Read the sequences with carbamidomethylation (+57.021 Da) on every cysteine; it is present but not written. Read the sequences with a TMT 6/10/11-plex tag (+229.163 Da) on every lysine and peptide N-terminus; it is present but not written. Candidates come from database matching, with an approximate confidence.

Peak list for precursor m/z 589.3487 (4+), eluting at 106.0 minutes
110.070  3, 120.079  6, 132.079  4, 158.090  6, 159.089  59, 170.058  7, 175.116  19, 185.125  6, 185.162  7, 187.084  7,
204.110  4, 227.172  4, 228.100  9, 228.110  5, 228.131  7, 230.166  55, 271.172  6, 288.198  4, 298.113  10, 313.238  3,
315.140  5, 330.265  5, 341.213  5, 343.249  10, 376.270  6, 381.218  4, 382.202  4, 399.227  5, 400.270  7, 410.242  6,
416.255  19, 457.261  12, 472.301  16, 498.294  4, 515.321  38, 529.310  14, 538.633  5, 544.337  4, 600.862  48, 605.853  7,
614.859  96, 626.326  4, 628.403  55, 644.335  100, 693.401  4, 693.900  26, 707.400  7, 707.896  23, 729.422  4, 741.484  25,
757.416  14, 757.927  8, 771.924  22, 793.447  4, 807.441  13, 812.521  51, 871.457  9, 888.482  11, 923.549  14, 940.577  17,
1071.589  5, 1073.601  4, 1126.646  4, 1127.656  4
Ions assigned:
158.090,y1-NH3
159.089,imm. W
175.116,y1
185.125,internal AL
227.172,internal LL
228.131,internal LN
230.166,whole tag
271.172,y2-NH3
288.198,y2
315.140,internal WQ
341.213,internal LVQ
343.249,b1
399.227,y3-NH3
400.270,b2
416.255,y3
472.301,internal NK
498.294,y4-NH3
515.321,y4
529.310,b3
544.337,internal KW
605.853,b7-H2O²⁺
614.859,b7²⁺
626.326,b4-H2O
628.403,y5
644.335,b4
707.896,b8²⁺
729.422,a5
741.484,y6
757.416,b5
771.924,b9²⁺
807.441,b10²⁺
812.521,y7
871.457,b6
923.549,y8-NH3
940.577,y8
1126.646,y9
1127.656,y9 13C
Peptide call: LGEDLNKWQALLVQIR, firm
Calculated monoisotopic mass: 2353.3887 Da
Matched intensity: 77%
Cleavages seen: 15 of 15
Source protein: Cytoplasmic dynein 1 heavy chain 1 (Dync1h1, Q9JHU4)
Location: 1070-1085
Organism: Mus musculus
Order not shown by the fragments: none

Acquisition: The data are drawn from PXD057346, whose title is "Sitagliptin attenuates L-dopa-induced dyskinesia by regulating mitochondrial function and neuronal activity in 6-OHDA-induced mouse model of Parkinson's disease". The sample material stems from Mus musculus. Sample details: run type: fraction series; material: striatum; mixed conditions: vehicle + L-dopa and sitagliptin + L-dopa; fraction: fraction 03. The proteins underwent trypsin digestion. Instrument and fragmentation method: Orbitrap Exploris 240, HCD.